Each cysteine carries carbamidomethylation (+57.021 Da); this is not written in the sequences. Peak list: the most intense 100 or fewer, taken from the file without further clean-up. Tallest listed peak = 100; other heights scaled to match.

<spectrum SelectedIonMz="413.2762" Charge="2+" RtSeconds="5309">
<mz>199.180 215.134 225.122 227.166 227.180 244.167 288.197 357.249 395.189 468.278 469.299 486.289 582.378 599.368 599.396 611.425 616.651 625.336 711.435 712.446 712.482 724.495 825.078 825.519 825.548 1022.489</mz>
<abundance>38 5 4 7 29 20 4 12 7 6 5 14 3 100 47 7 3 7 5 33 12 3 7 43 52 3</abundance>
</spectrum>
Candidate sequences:
* LLIEIPK	98%
Modifications: none | Elemental formula: C40H72N8O10 | Precursor mass error: +0.9 ppm | Bond coverage: 5 of 6 | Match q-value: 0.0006
What each peak is: y5 (599.368), a2 (199.180), y6 (712.446), y2 (244.167), y4 (486.289), y3 (357.249), y4-18 (468.278), b4 (469.299), b5 (582.378)

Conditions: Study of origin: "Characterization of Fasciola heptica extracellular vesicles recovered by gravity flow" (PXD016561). Sample: Fasciola hepatica. Conditions of this sample: material: extracellular vesicles from excretory-secretory products; time: adult stage, 5 h culture; extract: gravity flow dialysis isolation. Digested with trypsin.